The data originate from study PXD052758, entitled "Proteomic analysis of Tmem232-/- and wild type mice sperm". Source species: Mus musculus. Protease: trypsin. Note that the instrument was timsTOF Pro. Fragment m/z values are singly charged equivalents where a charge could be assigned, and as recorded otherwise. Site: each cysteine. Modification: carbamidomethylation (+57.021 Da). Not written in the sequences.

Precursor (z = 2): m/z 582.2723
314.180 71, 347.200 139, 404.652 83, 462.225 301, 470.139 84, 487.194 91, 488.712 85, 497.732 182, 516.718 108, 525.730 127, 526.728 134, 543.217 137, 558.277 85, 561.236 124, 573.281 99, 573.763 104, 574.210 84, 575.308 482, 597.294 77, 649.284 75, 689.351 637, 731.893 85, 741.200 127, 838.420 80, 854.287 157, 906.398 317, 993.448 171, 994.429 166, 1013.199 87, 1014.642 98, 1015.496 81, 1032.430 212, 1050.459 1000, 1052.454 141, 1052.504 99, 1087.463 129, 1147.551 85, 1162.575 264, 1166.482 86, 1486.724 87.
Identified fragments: 1050.459 = y10, 689.351 = y6, 575.308 = y5, 906.398 = y8, 462.225 = y4, 1032.430 = y10-H2O, 347.200 = y3, 525.730 = y10^2+, 516.718 = y10-H2O^2+, 573.763 = prec-NH3^2+, 558.277 = y5-NH3, 488.712 = y9-NH3^2+
Putative peptide: IGSGCNLDTAR
Confidence in the match: 99%
Monoisotopic mass: 1162.5401 Da
Error: -8.6 ppm
Source protein: L-lactate dehydrogenase (Ldhal6b, Q8BVP2)
Residues: 209-219
Species: Mus musculus
Precursor neutral mass: 1162.530 Da
Cleavage: one end was not made by the enzyme
Order not fixed by the main ion series: G2-S3, G4-C5, T9-R11